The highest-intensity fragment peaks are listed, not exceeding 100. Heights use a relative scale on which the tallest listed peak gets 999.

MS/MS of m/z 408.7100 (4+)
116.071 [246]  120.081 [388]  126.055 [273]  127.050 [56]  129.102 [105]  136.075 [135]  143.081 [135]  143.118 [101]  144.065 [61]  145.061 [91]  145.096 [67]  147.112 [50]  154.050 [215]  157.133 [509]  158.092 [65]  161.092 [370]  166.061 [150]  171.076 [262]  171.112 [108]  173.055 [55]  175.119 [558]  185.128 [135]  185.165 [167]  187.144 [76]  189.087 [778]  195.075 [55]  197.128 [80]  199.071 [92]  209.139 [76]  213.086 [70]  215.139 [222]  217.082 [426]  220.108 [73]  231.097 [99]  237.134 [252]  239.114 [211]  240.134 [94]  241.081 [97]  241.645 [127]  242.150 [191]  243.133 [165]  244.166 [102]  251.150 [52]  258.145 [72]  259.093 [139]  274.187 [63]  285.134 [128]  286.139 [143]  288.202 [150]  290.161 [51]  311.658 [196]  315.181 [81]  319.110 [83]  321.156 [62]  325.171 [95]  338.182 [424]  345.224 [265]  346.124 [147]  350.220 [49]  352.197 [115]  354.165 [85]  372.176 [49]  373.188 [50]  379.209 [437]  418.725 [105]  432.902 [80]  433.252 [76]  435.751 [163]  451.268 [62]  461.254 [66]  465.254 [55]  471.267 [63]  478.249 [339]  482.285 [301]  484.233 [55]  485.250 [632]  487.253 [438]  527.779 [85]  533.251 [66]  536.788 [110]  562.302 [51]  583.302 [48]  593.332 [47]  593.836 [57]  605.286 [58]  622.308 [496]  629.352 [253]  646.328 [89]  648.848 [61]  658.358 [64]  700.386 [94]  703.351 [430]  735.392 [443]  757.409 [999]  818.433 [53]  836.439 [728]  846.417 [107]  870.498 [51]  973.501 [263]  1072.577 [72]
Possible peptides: {"TSEELVHTLHFYR": "99%"}
Molecular formula: C74H110N20O22; Precursor error: +0.3 ppm; Share of listed intensity explained: 56%; Backbone bonds with an ion: 10 of 12; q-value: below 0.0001
Fragment ions: 175.119: y1 | 338.182: y2 | 485.250: y3 | 622.308: y4 | 311.658: y4++ | 735.392: y5 | 836.439: y6 | 418.725: y6++ | 973.501: y7 | 487.253: y7++ | 325.171: y7+++ | 1072.577: y8 | 536.788: y8++ | 593.332: y9++ | 189.087: b2 | 158.092: y1-NH3 | 321.156: y2-NH3 | 605.286: y4-NH3 | 818.433: y6-H2O | 478.249: y7-H2O++ | 527.779: y8-H2O++ | 648.848: y10-H2O++ | 171.076: b2-H2O | 161.092: a2 | 187.144: internal-TL-CO | 197.128: internal-TL-H2O | 199.071: internal-SE-H2O | 209.139: internal-VH-CO | 215.139: internal-TL | 217.082: internal-SE | 231.097: internal-EE-CO | 237.134: internal-VH | 239.114: internal-HT | 241.081: internal-EE-H2O | 243.133: internal-EL | 251.150: internal-LH | 259.093: internal-EE | 285.134: internal-HF | 346.124: internal-SEE | 350.220: internal-LVH | 352.197: internal-HTL | 354.165: internal-EEL-H2O | 372.176: internal-EEL | 451.268: internal-LVHT | 120.081: imm(F) | 136.075: imm(Y) | 593.836: y9++ M+1
Likely interfering peptide: DGIAIGAFHAVR, 3+, precursor 409.56. Ions: 173.055: b2 | 274.187: y2 | 286.139: b3 | 345.224: y3 | 482.285: y4 | 629.352: y5 | 700.386: y6 | 757.409: y7 | 870.498: y8

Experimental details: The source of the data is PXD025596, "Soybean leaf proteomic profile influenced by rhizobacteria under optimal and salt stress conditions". The sample originates from Glycine max. The sample: material: leaf; setting: growth chamber, vermiculite; time: 28 days after planting. Enzymatic digestion was performed using trypsin. Recorded on Q Exactive HF.